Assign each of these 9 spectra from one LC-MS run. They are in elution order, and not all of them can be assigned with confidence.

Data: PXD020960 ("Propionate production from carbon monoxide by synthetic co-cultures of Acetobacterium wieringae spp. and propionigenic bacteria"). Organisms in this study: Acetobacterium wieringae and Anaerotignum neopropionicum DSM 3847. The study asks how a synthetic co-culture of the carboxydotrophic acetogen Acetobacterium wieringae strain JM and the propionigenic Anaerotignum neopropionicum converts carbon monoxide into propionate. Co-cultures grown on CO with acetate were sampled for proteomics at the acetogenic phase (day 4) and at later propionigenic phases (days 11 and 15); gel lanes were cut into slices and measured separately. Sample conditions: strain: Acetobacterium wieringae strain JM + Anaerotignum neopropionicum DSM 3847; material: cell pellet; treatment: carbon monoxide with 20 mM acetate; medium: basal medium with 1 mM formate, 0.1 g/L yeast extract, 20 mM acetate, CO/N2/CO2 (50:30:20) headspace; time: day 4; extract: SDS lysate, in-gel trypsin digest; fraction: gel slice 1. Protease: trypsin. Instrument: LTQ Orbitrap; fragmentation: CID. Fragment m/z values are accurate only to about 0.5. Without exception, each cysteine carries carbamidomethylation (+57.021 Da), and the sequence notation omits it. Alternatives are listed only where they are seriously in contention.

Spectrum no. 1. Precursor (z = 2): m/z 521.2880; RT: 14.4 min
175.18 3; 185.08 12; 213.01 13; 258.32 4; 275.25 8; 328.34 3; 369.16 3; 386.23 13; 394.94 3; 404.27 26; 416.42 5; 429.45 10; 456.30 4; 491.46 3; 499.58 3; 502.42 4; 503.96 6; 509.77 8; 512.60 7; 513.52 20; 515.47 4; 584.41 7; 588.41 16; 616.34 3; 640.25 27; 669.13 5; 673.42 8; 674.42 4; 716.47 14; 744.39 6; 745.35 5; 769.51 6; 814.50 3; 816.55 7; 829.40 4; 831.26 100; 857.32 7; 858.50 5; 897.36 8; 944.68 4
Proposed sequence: IALAGNPNSGK - strong, 90%
Elemental formula: C44H76N14O15
Theoretical neutral mass: 1040.5615 Da
Matched intensity: 14%
Bonds covered: 5 of 10
Observed mass: 1040.561 Da
Order taken from the database: I1-A2, P7-K11
Ion assignments: 502.42 is y5, 616.34 is y6 +N, 673.42 is y7 +G, 744.39 is y8 +A, 857.32 is y9 +L, 429.45 is y9++, 185.08 is b2 +IA, 369.16 is b4 +LA, 674.42 is y7 iso1

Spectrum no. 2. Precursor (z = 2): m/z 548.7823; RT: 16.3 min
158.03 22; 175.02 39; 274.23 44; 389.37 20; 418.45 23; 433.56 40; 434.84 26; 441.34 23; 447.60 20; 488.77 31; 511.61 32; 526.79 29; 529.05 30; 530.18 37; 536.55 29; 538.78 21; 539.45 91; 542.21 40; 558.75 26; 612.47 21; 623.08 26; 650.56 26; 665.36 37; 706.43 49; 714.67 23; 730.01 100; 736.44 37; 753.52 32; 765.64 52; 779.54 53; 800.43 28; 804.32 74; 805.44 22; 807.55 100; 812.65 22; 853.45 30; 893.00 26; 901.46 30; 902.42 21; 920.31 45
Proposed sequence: FGRAEDFVR - moderate, 65%; or anything else - very weak, 35%
Observed mass: 1095.550 Da
Ion assignments: 175.02 is y1 +R, 274.23 is y2 +V, 665.36 is y5 +EDF, 736.44 is y6 +A

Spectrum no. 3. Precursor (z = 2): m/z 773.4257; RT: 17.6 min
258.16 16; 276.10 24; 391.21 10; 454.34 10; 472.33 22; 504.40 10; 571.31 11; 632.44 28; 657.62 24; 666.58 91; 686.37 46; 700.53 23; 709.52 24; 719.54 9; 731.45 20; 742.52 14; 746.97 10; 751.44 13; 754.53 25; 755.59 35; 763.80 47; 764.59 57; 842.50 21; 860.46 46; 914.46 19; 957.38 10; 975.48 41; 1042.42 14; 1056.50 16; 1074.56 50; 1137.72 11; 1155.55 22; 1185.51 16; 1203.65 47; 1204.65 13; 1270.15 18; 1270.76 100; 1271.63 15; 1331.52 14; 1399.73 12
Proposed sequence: AAEEAVFLPNLLMK - weak, 60%; or anything else - weak, 40%
Observed mass: 1544.837 Da
Ion assignments: 391.21 is y3 +LMK, 504.40 is y4 +L, 975.48 is y8, 1074.56 is y9 +V, 472.33 is b5, 571.31 is b6 +V, 1042.42 is b10, 1155.55 is b11 +L, 1399.73 is b13 +LM, 764.59 is precursor-H2O++

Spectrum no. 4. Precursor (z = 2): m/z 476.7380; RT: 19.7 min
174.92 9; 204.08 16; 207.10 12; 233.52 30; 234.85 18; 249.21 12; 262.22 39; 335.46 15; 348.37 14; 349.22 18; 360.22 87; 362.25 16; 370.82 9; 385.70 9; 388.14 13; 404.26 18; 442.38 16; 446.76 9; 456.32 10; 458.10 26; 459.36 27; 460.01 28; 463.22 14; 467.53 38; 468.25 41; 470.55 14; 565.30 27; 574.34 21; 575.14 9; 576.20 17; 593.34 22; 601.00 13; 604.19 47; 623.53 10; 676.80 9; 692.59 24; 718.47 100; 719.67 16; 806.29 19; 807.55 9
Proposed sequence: AYNMLNAR - weak, 55%; or anything else - weak, 45%
Observed mass: 951.461 Da
Ion assignments: 360.22 is y3 +NAR, 604.19 is y5 +ML, 718.47 is y6 +N, 349.22 is b3 +AYN, 593.34 is b5 +ML, 456.32 is y4-NH3, 463.22 is b4-NH3, 576.20 is b5-NH3, 207.10 is a2, 565.30 is a5, 467.53 is precursor-H2O++, 719.67 is y6 iso1

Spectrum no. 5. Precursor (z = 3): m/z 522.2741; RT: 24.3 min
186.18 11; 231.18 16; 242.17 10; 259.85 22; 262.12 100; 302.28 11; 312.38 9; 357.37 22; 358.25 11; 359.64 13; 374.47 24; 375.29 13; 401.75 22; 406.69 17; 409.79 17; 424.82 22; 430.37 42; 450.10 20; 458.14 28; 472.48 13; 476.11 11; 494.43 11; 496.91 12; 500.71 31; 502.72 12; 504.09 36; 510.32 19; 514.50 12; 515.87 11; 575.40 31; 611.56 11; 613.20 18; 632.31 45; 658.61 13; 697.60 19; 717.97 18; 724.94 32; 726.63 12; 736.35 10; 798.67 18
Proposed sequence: no reliable match
Observed mass: 1563.800 Da

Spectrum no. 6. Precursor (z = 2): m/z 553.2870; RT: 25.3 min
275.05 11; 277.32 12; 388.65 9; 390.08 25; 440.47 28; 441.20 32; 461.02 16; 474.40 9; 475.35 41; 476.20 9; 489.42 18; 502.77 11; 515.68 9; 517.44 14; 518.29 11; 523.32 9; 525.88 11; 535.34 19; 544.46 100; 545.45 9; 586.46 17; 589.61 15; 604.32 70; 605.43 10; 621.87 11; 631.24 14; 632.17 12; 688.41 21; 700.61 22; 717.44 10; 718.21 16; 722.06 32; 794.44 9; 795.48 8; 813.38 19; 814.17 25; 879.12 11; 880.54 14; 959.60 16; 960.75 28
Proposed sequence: not identified
Observed mass: 1104.559 Da

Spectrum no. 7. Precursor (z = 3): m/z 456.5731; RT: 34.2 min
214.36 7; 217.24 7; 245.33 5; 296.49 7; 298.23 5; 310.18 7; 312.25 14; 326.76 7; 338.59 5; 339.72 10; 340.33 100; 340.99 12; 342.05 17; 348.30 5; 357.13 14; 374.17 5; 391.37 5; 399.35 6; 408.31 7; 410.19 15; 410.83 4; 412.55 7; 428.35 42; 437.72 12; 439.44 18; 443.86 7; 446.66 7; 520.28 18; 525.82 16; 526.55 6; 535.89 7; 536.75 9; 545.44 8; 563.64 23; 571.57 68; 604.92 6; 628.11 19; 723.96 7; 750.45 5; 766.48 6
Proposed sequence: none found
Observed mass: 1366.697 Da

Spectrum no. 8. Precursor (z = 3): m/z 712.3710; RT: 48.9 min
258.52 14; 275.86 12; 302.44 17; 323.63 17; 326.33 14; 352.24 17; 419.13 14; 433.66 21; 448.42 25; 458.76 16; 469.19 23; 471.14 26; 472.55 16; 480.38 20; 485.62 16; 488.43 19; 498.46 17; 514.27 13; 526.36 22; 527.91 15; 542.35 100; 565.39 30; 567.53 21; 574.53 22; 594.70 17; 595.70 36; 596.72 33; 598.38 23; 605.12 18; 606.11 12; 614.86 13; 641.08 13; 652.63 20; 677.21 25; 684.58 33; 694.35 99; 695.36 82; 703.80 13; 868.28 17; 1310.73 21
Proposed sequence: unknown
Observed mass: 2134.091 Da

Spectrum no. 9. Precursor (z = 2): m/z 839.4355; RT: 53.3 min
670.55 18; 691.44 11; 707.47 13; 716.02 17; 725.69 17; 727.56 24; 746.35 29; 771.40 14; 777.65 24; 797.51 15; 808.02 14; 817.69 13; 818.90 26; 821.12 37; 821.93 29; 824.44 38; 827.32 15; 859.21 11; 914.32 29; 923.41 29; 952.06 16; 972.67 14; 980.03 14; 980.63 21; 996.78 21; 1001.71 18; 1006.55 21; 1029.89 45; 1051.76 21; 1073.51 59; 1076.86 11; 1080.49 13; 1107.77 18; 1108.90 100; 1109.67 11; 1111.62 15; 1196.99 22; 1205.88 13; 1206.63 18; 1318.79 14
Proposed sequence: CLALLTFLPMDEVR - very weak, 25%; or CLALLTFIPMDEVR - very weak, 25%; or anything else - weak, 50%
Observed mass: 1676.856 Da
Ion assignments, assuming the first: 746.35 is y6, 1006.55 is y8 +FL, 1107.77 is y9 +T, 1029.89 is b9